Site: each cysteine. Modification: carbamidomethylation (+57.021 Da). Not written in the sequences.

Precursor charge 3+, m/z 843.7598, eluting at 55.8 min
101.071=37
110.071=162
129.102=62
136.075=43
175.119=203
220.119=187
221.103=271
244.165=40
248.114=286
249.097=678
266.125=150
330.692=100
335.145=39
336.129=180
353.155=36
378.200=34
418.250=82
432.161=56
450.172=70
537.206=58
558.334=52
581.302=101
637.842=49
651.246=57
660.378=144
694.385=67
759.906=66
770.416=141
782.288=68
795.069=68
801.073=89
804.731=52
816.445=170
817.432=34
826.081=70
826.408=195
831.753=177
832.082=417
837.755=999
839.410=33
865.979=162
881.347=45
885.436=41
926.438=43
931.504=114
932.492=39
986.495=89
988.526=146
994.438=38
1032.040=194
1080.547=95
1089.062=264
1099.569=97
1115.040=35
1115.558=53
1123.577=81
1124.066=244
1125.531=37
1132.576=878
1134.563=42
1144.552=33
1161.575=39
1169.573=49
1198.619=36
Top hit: QHSNSNMVIMLIGNKSDLESRR (99%)
Modifications: none
Calculated monoisotopic mass: 2528.2588 Da
Precursor mass error: -0.5 ppm
Protein match: Ras-related protein Rab-2A (RAB2A, P61019)
Organism: Homo sapiens
Residues the ladder does not order: G13-D17, L18-E19, S20-R21
Peak assignments:
101.071=37 a1
110.071=162 H immonium
129.102=62 none
136.075=43 none
175.119=203 y1
220.119=187 none
221.103=271 none
244.165=40 none
248.114=286 b2-H2O
249.097=678 b2-NH3
266.125=150 b2
330.692=100 y5^2+
335.145=39 b3-H2O
336.129=180 b3-NH3
353.155=36 b3
378.200=34 none
418.250=82 y3
432.161=56 none
450.172=70 b4-NH3
537.206=58 b5-NH3
558.334=52 none
581.302=101 y10^2+
637.842=49 y11^2+
651.246=57 b6-NH3
660.378=144 y5
694.385=67 y12^2+
759.906=66 y13^2+
770.416=141 none
782.288=68 b7-NH3
795.069=68 none
801.073=89 y21^3+
804.731=52 none
816.445=170 y14^2+
817.432=34 none
826.081=70 none
826.408=195 none
831.753=177 none
832.082=417 none
837.755=999 precursor-H2O^3+
839.410=33 none
865.979=162 y15^2+
881.347=45 b8-NH3
885.436=41 none
926.438=43 b17-H2O^2+
931.504=114 y16^2+
932.492=39 none
986.495=89 none
988.526=146 y17^2+
994.438=38 b9-NH3
1032.040=194 y18^2+
1080.547=95 y19-NH3^2+
1089.062=264 y19^2+
1099.569=97 none
1115.040=35 none
1115.558=53 none
1123.577=81 y20-H2O^2+
1124.066=244 y20-NH3^2+
1125.531=37 none
1132.576=878 y20^2+
1134.563=42 none
1144.552=33 none
1161.575=39 none
1169.573=49 b21-NH3^2+
1198.619=36 none

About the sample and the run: This sample is of Homo sapiens origin. Sample conditions: material: ejaculated spermatozoa. Proteins were proteolysed with trypsin. Tandem mass spectra were obtained by HCD.